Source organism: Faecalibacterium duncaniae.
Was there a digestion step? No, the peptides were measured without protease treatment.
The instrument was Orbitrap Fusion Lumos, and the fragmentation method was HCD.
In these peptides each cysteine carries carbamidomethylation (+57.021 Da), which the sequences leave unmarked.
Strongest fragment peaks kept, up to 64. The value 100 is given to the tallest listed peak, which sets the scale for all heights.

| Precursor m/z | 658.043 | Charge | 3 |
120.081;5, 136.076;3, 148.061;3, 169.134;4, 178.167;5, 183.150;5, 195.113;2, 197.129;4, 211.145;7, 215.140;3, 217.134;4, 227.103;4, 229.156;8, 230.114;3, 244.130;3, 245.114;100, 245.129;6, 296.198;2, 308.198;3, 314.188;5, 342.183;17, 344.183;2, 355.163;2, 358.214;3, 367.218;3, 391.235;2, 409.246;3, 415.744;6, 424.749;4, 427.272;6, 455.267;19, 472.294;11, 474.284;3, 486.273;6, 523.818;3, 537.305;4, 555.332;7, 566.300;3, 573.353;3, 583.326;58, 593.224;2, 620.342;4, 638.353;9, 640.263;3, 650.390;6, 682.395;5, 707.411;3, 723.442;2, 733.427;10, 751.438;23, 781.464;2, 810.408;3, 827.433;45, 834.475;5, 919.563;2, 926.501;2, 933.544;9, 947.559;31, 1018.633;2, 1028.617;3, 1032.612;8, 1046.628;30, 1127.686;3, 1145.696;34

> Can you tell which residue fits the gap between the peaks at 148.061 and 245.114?
The match is proline (P): gap 97.053, residue mass 97.053.

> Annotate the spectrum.
148.061 -> y1 +E, 245.114 -> y2 +P, 827.433 -> y7, 926.501 -> y8 +V, 211.145 -> b2 +IP, 308.198 -> b3 +P, 650.390 -> b6 +LTQ, 751.438 -> b7 +T, 947.559 -> b9 +PV, 1046.628 -> b10 +V, 1145.696 -> b11 +V, 227.103 -> y2-H2O, 355.163 -> y3-H2O, 810.408 -> y7-NH3, 733.427 -> b7-H2O, 1028.617 -> b10-H2O, 1127.686 -> b11-H2O, 183.150 -> a2, 723.442 -> a7, 919.563 -> a9, 1018.633 -> a10, 169.134 -> int PV-CO, 195.113 -> int PP, 197.129 -> int PV, 215.140 -> int LT, 217.134 -> int PF-CO, 230.114 -> int TQ, 245.129 -> int PF, 296.198 -> int PVV, 342.183 -> int PPF, 358.214 -> int PFL, 409.246 -> int PPLT, 455.267 -> int PPFL, 486.273 -> int PFLQ, 537.305 -> int PPLTQ, 583.326 -> int PPFLQ, 638.353 -> int PPLTQT, 120.081 -> imm F

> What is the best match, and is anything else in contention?
IPPLTQTPVVVPPFLQPE
How sure: 95%
Runners-up: none close

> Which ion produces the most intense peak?
The peak at m/z 245.114 is assigned to y2, which represents the last 2 residues (PE), charge 1+.

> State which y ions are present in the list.
y1, y2, y7 and y8.

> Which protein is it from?
Beta-casein (CSN2, P02666, Bos taurus), residues 89 to 106.

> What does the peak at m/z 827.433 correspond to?
Peak at m/z 827.433, assigned y7: the last 7 residues (PPFLQPE), charge 1+.